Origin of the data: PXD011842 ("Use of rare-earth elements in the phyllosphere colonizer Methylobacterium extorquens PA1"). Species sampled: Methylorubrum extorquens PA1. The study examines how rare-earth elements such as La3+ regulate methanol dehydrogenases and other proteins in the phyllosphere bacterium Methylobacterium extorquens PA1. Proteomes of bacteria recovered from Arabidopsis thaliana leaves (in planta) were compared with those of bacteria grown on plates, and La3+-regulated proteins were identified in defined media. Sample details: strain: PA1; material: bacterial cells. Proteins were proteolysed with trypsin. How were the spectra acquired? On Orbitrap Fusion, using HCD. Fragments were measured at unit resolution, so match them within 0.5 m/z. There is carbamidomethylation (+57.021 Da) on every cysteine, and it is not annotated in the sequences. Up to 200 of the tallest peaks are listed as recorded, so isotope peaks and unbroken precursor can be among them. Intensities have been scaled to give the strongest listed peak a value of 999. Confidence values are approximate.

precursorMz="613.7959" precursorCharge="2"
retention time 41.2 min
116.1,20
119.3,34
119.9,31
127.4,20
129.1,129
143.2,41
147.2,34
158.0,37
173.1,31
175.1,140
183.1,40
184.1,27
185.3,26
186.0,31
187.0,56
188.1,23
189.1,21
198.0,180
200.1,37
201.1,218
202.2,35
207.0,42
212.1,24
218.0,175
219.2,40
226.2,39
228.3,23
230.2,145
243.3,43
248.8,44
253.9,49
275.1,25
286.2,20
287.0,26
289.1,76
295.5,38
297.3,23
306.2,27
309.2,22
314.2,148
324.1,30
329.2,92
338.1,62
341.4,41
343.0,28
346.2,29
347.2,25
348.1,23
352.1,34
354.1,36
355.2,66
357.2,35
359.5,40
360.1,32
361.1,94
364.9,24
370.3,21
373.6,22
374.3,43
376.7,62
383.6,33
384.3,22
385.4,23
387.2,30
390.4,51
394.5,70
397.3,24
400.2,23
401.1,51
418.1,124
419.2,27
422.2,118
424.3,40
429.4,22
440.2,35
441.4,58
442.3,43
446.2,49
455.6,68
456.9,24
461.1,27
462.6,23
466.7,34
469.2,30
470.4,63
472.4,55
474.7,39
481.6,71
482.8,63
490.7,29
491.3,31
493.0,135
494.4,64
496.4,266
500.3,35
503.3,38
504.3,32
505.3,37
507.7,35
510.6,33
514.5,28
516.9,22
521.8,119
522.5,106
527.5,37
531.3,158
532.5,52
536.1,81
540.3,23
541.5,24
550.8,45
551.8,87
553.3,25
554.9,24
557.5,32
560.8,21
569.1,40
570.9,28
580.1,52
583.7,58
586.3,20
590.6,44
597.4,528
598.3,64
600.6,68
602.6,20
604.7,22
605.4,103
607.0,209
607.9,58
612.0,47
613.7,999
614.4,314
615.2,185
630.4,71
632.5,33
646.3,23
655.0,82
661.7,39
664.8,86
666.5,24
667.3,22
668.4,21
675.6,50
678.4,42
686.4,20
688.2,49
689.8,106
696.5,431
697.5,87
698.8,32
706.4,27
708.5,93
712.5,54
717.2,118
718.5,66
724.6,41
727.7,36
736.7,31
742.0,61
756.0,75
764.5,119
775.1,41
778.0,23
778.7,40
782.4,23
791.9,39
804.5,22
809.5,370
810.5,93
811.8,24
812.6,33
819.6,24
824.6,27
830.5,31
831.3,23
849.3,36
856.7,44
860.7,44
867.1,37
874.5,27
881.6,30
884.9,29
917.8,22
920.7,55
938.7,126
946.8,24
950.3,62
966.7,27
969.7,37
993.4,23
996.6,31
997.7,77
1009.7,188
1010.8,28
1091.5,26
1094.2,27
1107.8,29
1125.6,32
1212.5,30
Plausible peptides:
- GCAELVTSAYR [high, 99%]
Modifications: only the fixed ones; Formula: C51H83N15O18S; Calculated monoisotopic mass: 1225.5761 Da; Intensity explained: 24%; Cleavages seen: 8 of 10; Protein: Cdp-glucose 4,6-dehydratase (rfbG, A0A2N9AX94); Taxon: Methylorubrum extorquens; Precursor neutral mass: 1225.577 Da
Annotation: 175.1 (y1+), 200.1 (b2-H2O+), 218.0 (b2+), 289.1 (b3+), 338.1 (y2+), 400.2 (b4-H2O+), 418.1 (b4+), 419.2 (b4+ iso1), 496.4 (y4+), 531.3 (b5+), 597.4 (y5+), 598.3 (y5+ iso1), 630.4 (b6+), 678.4 (y6-H2O+), 696.5 (y6+), 697.5 (y6+ iso1), 809.5 (y7+), 810.5 (y7+ iso1), 938.7 (y8+), 1009.7 (y9+), 1010.8 (y9+ iso1)